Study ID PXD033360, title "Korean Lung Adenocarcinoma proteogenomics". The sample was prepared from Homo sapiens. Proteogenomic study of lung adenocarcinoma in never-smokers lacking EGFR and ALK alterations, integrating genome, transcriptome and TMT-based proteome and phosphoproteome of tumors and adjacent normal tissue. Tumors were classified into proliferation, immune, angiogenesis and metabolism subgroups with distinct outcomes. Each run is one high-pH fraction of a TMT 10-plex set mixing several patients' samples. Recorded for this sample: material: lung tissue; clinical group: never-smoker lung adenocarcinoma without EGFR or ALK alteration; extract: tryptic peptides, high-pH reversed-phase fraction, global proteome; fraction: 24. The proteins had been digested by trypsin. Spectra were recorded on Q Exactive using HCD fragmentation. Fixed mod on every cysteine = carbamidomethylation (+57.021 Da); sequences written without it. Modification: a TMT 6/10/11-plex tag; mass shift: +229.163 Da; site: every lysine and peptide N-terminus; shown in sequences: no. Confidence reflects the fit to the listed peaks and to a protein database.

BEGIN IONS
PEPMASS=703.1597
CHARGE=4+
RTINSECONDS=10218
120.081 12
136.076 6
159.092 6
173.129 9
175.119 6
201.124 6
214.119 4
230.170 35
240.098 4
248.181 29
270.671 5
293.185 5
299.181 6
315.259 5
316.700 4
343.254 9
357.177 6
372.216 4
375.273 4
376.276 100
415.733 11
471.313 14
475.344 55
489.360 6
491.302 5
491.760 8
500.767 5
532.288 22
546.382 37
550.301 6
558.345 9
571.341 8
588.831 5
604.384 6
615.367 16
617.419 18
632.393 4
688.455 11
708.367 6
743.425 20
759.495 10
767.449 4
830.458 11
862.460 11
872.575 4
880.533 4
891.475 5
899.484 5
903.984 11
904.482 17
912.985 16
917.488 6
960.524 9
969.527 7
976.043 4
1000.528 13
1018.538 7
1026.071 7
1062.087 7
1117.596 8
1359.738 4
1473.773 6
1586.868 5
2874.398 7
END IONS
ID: IQSGQSSTVIENIHTIIAAAAVK - 99%
Modifications: only the fixed ones; Molecular formula: C118[13C]8H215N31[15N]2O38; Theoretical neutral mass: 2808.6115 Da; Explained intensity: 71%; Bonds covered: 21 of 22; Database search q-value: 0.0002; Protein's organism: Homo sapiens; Order not shown by the fragments: I10-E11
Marked peaks:
ion	m/z
y1	376.276
y2	475.344
y3	546.382
tag ion	230.170
b5	743.425
y4	617.419
b15-18^2+ iso1	904.482
b4	615.367
b15^2+	912.985
b2	471.313
b8-18	1000.528
b6	830.458
y5	688.455
b14^2+	862.460
b15-18^2+	903.984
y6	759.495
b1	343.254
b3	558.345
b16-18^2+	960.524
TV-28 internal	173.129
b9	1117.596
b16^2+	969.527
b8	1018.538
b17^2+	1026.071
IEN internal	357.177
TV internal	201.124
b12	1473.773
b7	917.488
b13	1586.868
b7-18	899.484
a1	315.259
y7	872.575
AAA internal	214.119
b11	1359.738